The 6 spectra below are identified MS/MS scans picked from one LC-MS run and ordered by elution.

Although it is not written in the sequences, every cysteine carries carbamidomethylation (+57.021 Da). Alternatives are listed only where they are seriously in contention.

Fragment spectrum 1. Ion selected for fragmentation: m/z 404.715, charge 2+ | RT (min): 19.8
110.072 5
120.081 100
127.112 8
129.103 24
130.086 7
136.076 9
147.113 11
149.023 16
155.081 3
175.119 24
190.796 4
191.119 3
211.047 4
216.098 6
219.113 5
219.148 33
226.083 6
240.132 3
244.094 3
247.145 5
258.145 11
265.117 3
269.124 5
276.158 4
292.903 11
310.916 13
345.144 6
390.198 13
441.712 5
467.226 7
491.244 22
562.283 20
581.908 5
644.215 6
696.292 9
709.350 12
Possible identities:
1) VFATNEK	high
Calculated monoisotopic mass: 807.4127 Da
Backbone bonds with an ion: 6 of 6
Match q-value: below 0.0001
Fragment ions: imm F 120.081, a2 219.148, y1-H2O 129.103, y4 491.244, y5 562.283, y3 390.198, y6 709.350, y1 147.113, y2-H2O 258.145, y1-NH3 130.086, internal TN 216.098, internal NE-H2O 226.083, b2 247.145, internal FA 219.113, y2 276.158, internal NE 244.094, internal FA-CO 191.119

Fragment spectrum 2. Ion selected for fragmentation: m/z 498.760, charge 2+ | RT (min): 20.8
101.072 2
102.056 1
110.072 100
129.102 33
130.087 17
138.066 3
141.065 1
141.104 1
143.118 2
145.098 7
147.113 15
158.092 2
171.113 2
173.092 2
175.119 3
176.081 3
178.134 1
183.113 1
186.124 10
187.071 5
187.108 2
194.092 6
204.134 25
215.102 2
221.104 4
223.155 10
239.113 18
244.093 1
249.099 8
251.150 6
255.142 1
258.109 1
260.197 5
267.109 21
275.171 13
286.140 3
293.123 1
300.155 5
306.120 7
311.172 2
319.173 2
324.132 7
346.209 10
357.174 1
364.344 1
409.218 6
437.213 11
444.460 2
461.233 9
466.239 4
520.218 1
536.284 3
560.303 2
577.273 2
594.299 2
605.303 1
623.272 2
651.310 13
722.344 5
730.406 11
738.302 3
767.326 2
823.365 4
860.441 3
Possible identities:
1) HEGIVDAAGK	high
Calculated monoisotopic mass: 995.5036 Da
Backbone bonds with an ion: 8 of 9
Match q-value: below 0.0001
Fragment ions: imm H 110.072, y1-H2O 129.102, y2 204.134, b2 267.109, a2 239.113, y1-NH3 130.087, y1 147.113, b6 651.310, y3 275.171, y8 730.406, b4 437.213, y4 346.209, y2-H2O 186.124, y5 461.233, b2-H2O 249.099, b3 324.132, b3-H2O 306.120, a4 409.218, b7 722.344, internal EGI 300.155, internal EG 187.071, b5 536.284, internal VDA 286.140, y2-NH3 187.108, y6 560.303, internal GI 171.113, internal VD 215.102, internal GI-CO 143.118, imm E 102.056, internal DAA 258.109, internal VDAA 357.174
Likely co-fragmented peptide: TANDQFSGR (2+), giving b2 173.092, y1 175.119, y3 319.173, y4 466.239, y5 594.299, y7 823.365

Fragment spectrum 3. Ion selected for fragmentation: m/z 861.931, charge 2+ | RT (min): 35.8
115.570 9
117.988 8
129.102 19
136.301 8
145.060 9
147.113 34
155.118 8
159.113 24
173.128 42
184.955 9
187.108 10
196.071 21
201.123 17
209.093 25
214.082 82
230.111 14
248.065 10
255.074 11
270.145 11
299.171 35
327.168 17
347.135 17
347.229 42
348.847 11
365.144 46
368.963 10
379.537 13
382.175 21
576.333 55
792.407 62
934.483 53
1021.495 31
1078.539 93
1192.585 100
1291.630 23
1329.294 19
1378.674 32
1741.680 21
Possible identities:
1) GSSISVNGSAATDTQSLK	high
Calculated monoisotopic mass: 1721.8432 Da
Backbone bonds with an ion: 10 of 17
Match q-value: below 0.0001
Fragment ions: y12 1192.585, y11 1078.539, b3-H2O 214.082, y7 792.407, y5 576.333, y9 934.483, y3 347.229, internal SI-CO 173.128, y1 147.113, y14 1378.674, internal SV-CO 159.113, y13 1291.630, y1-H2O 129.102, b4-H2O 327.168, internal SI 201.123, internal TQ 230.111, internal SV 187.108, b2 145.060

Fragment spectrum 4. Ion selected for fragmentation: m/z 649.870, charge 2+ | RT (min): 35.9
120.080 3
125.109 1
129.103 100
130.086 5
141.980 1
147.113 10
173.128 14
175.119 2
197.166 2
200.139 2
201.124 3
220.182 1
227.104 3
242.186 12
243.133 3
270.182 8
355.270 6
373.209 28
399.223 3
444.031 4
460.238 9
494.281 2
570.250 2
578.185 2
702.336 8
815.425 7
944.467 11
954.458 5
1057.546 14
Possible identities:
1) LKIEIGNASPEK	high
Calculated monoisotopic mass: 1297.7242 Da
Backbone bonds with an ion: 7 of 11
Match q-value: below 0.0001
Fragment ions: y1-H2O 129.103, y3 373.209, y10 1057.546, b2 242.186, y9 944.467, y1 147.113, y4 460.238, y7 702.336, y8 815.425, b3 355.270, y1-NH3 130.086, internal IE 243.133, internal PE 227.104

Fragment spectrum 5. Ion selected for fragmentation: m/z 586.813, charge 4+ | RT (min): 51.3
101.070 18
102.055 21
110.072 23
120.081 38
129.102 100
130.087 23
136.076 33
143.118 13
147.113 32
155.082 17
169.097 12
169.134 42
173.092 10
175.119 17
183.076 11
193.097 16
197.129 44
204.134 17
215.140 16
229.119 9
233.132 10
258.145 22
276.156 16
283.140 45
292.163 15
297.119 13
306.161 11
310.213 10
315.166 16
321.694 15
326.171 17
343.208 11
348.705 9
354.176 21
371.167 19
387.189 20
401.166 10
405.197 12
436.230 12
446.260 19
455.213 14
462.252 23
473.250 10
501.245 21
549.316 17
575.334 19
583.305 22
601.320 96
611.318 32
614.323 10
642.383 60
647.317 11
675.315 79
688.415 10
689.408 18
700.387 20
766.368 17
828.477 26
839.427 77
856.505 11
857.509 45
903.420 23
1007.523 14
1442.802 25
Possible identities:
1) M(ox)IREEIDPGQAFIKVPVEEK	fairly high
Calculated monoisotopic mass: 2343.2144 Da
Backbone bonds with an ion: 9 of 19
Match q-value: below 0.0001
Fragment ions: y1-H2O 129.102, y5 601.320, b5 675.315, b7-CH4SO 839.427, internal PGQ 283.140, b2-CH4SO 197.129, imm F 120.081, y1 147.113, b5-CH4SO 611.318, y7 828.477, b7 903.420, y1-NH3 130.087, y5-H2O 583.305, y2-H2O 258.145, imm E 102.055, internal PGQAF 501.245, internal PGQA 354.176, y3-H2O 387.189, y6 700.387, imm Q 101.070, internal IDP 326.171, y2 276.156, y5-H2O²⁺ 292.163, internal EIDP 455.213, y3 405.197, a5 647.317, a2 233.132, b16³⁺ 614.323
Likely co-fragmented peptide: EANPAILGMVR (2+), giving y1 175.119, y4 462.252, y5 575.334, y6 688.415, y8 856.505

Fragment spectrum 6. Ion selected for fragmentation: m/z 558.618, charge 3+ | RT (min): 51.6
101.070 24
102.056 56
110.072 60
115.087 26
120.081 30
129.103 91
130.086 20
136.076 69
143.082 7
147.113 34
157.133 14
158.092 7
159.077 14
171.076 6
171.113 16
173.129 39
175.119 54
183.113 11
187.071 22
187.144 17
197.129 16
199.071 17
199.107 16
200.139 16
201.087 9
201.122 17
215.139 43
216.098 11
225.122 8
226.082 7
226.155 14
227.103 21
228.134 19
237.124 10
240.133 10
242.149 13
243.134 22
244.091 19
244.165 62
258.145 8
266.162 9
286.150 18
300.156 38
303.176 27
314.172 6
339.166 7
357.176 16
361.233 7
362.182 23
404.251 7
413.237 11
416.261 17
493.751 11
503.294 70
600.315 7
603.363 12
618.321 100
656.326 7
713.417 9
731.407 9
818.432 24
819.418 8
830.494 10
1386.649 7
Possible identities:
1) LGELQDAESLDSIQR	high
Calculated monoisotopic mass: 1672.8268 Da
Backbone bonds with an ion: 11 of 14
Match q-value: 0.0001
Fragment ions: y5 618.321, y4 503.294, imm E 102.056, y1 175.119, b3 300.156, y2 303.176, imm Q 101.070, y7 818.432, y2-NH3 286.150, y3 416.261, internal LQD 357.176, b2 171.113, b4 413.237, y6 731.407, b6 656.326, y5-H2O 600.315, y1-NH3 158.092

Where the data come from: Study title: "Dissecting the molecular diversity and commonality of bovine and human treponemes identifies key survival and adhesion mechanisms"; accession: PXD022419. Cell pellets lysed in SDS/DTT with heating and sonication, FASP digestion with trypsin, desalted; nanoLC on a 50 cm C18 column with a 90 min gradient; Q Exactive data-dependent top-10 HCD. Experimental condition: material: cell pellet. For digestion, trypsin was used. Data acquired on Q Exactive.